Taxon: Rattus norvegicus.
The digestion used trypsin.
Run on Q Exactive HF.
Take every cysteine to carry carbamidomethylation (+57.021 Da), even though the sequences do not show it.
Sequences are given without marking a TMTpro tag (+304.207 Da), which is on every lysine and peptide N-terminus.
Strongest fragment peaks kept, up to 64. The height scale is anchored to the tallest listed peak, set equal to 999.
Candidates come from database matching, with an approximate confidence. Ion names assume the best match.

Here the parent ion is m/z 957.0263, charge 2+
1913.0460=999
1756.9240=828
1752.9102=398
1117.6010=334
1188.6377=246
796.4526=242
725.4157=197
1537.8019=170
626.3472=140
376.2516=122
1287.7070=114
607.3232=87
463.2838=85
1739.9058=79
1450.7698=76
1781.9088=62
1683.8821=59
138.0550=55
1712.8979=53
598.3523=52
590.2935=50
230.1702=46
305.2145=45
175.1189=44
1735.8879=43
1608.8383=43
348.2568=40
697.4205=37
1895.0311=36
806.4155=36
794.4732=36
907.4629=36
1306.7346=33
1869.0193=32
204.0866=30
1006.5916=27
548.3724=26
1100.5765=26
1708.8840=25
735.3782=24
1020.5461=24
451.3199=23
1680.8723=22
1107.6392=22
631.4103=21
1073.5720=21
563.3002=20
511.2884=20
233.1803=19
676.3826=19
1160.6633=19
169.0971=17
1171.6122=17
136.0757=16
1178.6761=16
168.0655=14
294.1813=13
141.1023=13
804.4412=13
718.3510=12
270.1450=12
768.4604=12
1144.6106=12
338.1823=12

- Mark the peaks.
  175.12 [y1]; 338.18 [y2]; 607.32 [y5]; 735.38 [y6]; 806.42 [y7]; 907.46 [y8]; 1020.55 [y9]; 1117.60 [y10]; 1188.64 [y11]; 1287.71 [y12]; 1450.77 [y13]; 1537.80 [y14]; 376.25 [b1]; 463.28 [b2]; 626.35 [b3]; 725.42 [b4]; 796.45 [b5]; 1006.59 [b7]; 1107.64 [b8]; 1178.68 [b9]; 1306.73 [b10]; 590.29 [y5-NH3]; 718.35 [y6-NH3]; 1100.58 [y10-NH3]; 1171.61 [y11-NH3]; 1160.66 [b9-H2O]; 348.26 [a1]; 598.35 [a3]; 697.42 [a4]; 768.46 [a5]; 1913.05 [prec]; 141.10 [int. AP-CO]; 169.10 [int. AP]; 270.15 [int. PAT]; 511.29 [int. PLTAQ]; 136.08 [immonium Y]; 305.21 [tag ion]

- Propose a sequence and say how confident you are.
  ASYVAPLTAQPATYR
ID confidence: high

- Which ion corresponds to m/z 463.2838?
  For m/z 463.2838, the assignment is b2: the first 2 residues (AS), charge 1+.

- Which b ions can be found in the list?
  b1, b2, b3, b4, b5, b7, b8, b9 and b10.

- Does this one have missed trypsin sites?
  None present.